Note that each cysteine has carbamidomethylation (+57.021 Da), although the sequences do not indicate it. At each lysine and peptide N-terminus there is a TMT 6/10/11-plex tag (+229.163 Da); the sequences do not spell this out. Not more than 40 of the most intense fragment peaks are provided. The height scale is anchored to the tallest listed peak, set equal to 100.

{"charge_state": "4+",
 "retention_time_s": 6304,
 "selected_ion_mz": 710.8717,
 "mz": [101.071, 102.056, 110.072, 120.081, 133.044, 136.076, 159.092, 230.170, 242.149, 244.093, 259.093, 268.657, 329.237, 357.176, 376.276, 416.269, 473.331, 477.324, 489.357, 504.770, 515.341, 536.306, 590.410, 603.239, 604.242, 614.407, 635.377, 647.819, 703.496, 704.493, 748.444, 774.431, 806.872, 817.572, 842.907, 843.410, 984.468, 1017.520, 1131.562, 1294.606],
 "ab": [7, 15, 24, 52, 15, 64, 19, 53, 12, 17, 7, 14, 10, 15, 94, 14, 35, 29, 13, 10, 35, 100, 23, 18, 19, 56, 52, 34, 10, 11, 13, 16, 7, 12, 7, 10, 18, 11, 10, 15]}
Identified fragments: 376.276 y_1 | 536.306 y_2 | 268.657 y_2^2 | 635.377 y_3 | 748.444 y_4 | 329.237 b_1 | 416.269 b_2 | 515.341 b_3 | 614.407 b_4 | 774.431 b_5 | 1017.520 b_7 | 1131.562 b_8 | 1294.606 b_9 | 242.149 IQ internal | 244.093 QD internal | 259.093 EE internal | 357.176 IQD internal | 101.071 imm(Q) | 102.056 imm(E) | 133.044 imm(C(cam)) | 136.076 imm(Y) | 230.170 intact tag
Peptide call: VSVVCQDNYIIQDAEEIVCK, confident
Error: +2.6 ppm
Bonds covered: 12 of 19
From protein: Sushi domain-containing protein (CFH, A0ABI7ZF47)
Location: 834-853
Species: Felis catus
Order not fixed by the main ion series: Q6-D7, I10-E16

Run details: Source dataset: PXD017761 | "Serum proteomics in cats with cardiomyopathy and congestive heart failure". The sample originates from Felis catus. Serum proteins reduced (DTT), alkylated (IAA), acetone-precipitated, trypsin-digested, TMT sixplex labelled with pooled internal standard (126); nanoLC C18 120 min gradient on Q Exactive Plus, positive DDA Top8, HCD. Recorded for this sample: material: serum. Digestion protease: trypsin.